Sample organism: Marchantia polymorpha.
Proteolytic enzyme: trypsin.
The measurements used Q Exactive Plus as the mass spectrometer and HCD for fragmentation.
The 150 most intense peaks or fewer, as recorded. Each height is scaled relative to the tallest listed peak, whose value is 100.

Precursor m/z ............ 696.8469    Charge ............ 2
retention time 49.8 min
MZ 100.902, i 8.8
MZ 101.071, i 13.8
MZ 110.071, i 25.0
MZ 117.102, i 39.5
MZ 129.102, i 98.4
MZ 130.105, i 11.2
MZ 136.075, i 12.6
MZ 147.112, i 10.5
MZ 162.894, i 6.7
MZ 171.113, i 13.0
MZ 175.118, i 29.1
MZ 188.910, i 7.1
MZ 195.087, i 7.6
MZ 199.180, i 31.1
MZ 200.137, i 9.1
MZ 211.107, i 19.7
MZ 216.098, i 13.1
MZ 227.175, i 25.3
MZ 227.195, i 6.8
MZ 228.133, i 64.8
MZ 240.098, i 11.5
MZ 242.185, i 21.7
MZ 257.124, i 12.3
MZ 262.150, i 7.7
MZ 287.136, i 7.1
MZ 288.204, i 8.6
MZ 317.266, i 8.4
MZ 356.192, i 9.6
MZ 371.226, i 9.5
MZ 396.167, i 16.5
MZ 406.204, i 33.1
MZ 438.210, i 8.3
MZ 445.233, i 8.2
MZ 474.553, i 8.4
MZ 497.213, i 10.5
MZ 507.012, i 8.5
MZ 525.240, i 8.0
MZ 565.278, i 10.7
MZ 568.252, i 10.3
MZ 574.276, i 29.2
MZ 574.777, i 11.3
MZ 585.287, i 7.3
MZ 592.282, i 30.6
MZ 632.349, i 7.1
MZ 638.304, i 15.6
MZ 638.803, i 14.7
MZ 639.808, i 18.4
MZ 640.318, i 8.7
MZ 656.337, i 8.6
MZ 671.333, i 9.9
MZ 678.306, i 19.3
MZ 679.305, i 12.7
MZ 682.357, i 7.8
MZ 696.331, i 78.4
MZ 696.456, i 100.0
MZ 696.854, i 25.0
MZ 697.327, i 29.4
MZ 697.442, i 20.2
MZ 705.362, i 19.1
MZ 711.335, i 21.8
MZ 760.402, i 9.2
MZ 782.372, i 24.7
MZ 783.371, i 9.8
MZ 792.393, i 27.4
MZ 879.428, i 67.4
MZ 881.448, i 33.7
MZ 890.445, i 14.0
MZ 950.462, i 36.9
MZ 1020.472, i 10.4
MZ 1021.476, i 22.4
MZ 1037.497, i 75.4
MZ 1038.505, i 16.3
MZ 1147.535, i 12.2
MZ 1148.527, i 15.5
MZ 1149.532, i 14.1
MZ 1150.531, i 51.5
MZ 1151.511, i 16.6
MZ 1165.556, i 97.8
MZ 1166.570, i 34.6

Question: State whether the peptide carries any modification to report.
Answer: No, none.

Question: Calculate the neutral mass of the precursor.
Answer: Computed: 1391.679 Da. Method: (m/z − 1.00728) × 2.

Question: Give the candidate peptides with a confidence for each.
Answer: VQQSASSLWGSSR
Assignment confidence: very high, 99%

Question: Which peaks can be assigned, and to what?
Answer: Imm-Q (101.071) | y_1+ (175.118) | a_2+ (200.137) | b_2-NH3+ (211.107) | QS internal (216.098) | b_2+ (228.133) | QQ internal (257.124) | y_2+ (262.150) | QSA internal (287.136) | b_3+ (356.192) | y_4+ (406.204) | y_5-H2O+ (574.276) | y_5+ (592.282) | y_12-H2O++ (638.304) | y_12-H2O++ 13C (638.803) | y_6+ (705.362) | y_7+ (792.393) | y_8+ (879.428) | y_9+ (950.462) | y_10-NH3+ (1020.472) | y_10+ (1037.497) | y_10+ 13C (1038.505) | y_11-H2O+ (1147.535) | y_11-NH3+ (1148.527) | y_11-NH3+ 13C (1149.532) | y_11+ (1165.556)